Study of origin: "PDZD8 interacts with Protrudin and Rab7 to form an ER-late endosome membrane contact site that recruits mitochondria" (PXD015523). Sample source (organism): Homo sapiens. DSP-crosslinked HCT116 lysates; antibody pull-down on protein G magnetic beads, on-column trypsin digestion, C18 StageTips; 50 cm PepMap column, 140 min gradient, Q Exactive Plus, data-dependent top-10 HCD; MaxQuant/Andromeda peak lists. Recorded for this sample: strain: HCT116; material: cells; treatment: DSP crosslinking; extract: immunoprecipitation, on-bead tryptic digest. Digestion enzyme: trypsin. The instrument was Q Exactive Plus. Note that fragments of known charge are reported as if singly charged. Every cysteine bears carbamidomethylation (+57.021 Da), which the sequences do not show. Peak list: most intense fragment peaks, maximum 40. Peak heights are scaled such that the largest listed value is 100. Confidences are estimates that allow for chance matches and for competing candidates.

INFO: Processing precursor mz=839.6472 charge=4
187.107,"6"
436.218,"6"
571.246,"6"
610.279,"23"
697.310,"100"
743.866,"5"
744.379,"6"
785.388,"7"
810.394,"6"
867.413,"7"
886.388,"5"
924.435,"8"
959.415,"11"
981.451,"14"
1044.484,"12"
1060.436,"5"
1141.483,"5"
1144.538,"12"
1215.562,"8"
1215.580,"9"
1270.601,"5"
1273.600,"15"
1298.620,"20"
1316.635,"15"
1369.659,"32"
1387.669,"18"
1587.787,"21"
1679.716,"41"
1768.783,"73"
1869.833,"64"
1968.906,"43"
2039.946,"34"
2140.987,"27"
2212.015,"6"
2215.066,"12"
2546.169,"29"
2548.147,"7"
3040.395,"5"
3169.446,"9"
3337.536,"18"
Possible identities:
1) VSESEGKLEGQATAVTPNKNSSCGGGISSSSSSR - fairly confident, 90%
Molecular formula: C132H223N43O57S
Precursor mass error: +0.1 ppm
Intensity explained: 84%
Backbone bonds with an ion: 16 of 33
Source protein: Oxysterol-binding protein-related protein 11 (OSBPL11, Q9BXB4)
Residues: 12-45
Species: Homo sapiens
Measured neutral mass: 3354.560 Da
Peak assignments:
mz,ion
187.107,b2
436.218,y4
571.246,y12^2
610.279,y6
697.310,y7
743.866,b15^2
785.388,b16-18^2
810.394,y8
867.413,y9
924.435,y10
981.451,y11
1141.483,y12
1144.538,b11
1215.580,b12
1273.600,b26^2
1298.620,b13-18
1316.635,b13
1369.659,b14-18
1387.669,b14
1587.787,b16
1768.783,y18
1869.833,y19
1968.906,y20
2039.946,y21
2140.987,y22
2212.015,y23
2215.066,b22
2546.169,b26
3040.395,y31
3169.446,y32